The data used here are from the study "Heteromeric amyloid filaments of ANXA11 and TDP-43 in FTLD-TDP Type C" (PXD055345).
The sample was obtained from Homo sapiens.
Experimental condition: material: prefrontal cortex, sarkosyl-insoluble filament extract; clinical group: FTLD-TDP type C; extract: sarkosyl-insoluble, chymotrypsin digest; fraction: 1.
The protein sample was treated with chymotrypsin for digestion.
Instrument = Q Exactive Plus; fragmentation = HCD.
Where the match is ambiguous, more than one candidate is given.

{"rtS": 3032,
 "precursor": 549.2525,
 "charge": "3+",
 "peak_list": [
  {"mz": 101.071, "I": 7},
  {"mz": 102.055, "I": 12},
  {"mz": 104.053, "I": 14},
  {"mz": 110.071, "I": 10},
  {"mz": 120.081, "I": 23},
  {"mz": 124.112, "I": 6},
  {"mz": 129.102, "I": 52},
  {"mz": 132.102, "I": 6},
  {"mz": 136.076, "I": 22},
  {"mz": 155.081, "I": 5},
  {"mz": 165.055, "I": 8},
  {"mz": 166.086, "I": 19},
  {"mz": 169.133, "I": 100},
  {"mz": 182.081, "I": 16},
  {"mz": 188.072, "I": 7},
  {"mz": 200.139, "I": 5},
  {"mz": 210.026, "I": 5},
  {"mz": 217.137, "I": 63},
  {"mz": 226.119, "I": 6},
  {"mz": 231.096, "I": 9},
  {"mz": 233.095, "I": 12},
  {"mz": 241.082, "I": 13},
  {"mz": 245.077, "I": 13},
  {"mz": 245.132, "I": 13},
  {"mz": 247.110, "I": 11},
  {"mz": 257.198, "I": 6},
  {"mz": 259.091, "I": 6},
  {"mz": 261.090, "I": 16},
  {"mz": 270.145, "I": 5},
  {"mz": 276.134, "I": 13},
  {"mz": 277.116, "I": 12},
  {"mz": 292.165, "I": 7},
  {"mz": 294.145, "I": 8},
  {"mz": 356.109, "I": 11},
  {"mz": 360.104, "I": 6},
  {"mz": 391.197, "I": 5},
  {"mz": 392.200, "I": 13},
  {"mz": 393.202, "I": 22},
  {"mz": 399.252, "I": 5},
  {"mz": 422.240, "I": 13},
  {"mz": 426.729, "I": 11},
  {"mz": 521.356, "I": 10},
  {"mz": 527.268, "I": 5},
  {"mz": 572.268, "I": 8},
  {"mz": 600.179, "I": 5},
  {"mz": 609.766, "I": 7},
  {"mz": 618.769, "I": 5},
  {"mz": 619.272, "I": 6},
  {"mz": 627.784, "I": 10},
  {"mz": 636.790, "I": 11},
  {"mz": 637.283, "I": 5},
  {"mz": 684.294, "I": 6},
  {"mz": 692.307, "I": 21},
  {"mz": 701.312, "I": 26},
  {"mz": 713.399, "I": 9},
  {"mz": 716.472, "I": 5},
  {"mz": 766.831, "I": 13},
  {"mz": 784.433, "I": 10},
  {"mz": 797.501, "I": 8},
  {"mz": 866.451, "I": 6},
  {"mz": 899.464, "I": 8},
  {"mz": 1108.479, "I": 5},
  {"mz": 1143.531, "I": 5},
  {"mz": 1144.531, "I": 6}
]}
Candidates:
1. LMEEDEDAYKKQF, probability 99%
Elemental formula: C72H108N16O26S
Error: +0.9 ppm
Explained intensity: 43%
Bonds covered: 10 of 12
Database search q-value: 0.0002
Species: Homo sapiens
Measured neutral mass: 1644.736 Da
Order taken from the database: D5-E6, Y9-K10
Peak annotations:
101.071  immonium Q
102.055  immonium E
104.053  immonium M
120.081  immonium F
136.076  immonium Y
166.086  y1
217.137  a2
245.132  b2
276.134  y2-H2O
277.116  y2-NH3
294.145  y2
360.104  int DED
422.240  y3
572.268  y9++
627.784  y10-H2O++
636.790  y10++
692.307  y11-H2O++
701.312  y11++
713.399  y5
766.831  y12++
784.433  y6
899.464  y7
1143.531  y9
1144.531  y9 M+1